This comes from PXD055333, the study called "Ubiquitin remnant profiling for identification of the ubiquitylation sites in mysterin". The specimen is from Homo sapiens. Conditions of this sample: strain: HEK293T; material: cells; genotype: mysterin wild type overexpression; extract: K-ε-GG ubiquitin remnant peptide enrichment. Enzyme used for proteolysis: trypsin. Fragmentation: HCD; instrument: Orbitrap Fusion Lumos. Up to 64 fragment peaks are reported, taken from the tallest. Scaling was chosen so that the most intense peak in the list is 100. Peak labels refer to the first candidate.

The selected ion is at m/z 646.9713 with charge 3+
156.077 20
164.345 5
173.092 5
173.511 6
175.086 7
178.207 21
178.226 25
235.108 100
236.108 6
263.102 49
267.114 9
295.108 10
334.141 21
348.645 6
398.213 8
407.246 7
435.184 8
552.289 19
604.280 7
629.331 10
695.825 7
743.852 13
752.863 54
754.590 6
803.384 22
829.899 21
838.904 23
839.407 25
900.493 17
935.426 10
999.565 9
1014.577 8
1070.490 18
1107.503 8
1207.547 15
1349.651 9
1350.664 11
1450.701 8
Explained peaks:
- y1 +H, 156.08
- y2 +K[+114.0429], 398.21
- y4 +PG, 552.29
- y9, 1070.49
- y10 +H, 1207.55
- y10^2, 604.28
- y13^2 +PSL, 752.86
- y14^2 +T, 803.38
- y15^2 +A, 838.90
- b2 +DF, 263.10
- b3 +A, 334.14
- b4 +T, 435.18
- y12-NH3^2, 695.83
- y13-H2O^2, 743.85
- y15-H2O^2, 829.90
- a2, 235.11
- int(AT), 173.09
- a2+i, 236.11
- y15^2+i, 839.41
Ranked matches:
- DFATPSLHTSDQSPGK[+114.0429]H, 99%
PTMs: a diglycine remnant of ubiquitin on K16; Formula: C82H123N25O30; Theoretical neutral mass: 1937.8868 Da; Source protein: E3 ubiquitin-protein ligase RNF213 (RNF213, Q63HN8); Position in protein: 2261-2277; Protein's organism: Homo sapiens; Measured neutral mass: 1937.892 Da; Termini: one end was not made by the enzyme; Stretches of unproven order: D1-F2, P5-L7, T9-S13, P14-G15